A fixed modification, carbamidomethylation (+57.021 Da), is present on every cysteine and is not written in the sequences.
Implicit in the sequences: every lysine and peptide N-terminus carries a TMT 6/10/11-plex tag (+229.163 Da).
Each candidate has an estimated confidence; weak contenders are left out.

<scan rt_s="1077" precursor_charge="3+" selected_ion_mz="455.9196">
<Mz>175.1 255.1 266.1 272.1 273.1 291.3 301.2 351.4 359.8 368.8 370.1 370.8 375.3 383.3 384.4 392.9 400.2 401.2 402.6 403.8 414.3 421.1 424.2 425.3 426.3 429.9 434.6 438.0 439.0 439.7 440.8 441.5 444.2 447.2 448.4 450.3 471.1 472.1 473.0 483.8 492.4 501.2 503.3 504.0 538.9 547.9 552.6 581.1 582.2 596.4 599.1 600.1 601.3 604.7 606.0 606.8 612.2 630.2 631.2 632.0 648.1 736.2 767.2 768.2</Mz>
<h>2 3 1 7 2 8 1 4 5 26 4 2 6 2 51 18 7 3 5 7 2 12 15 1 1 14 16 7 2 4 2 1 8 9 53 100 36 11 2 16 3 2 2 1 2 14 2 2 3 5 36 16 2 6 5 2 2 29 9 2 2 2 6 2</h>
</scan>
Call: ALSEHQAQPR [0.99]
Modifications: only the fixed ones
Molecular formula: C55[13C]4H97N18[15N]O18
Share of listed intensity explained: 54%
Backbone bonds with an ion: 7 of 9
Protein match: Fibrinogen C domain-containing protein 1 (Fibcd1, A2AV25)
Residues: 118-127
Taxon: Mus musculus
Observed mass: 1364.737 Da
Marked peaks: 175.1 (y1+), 272.1 (y2+), 400.2 (y3+), 471.1 (y4+), 599.1 (y5+), 368.8 (y6++), 501.2 (b3+), 630.2 (b4+), 767.2 (b5+), 384.4 (b5++), 448.4 (b6++), 483.8 (b7++), 547.9 (b8++), 596.4 (b9++), 424.2 (y7-H2O++), 472.1 (y4+ 13C), 600.1 (y5+ 13C), 631.2 (b4+ 13C), 768.2 (b5+ 13C)

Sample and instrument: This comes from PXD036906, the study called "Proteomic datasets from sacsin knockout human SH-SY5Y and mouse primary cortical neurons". The biological material was derived from Mus musculus. Protease for the digest: trypsin. MS2 fragmentation method: CID. Low-resolution MS/MS; allow 0.5 m/z on fragment masses.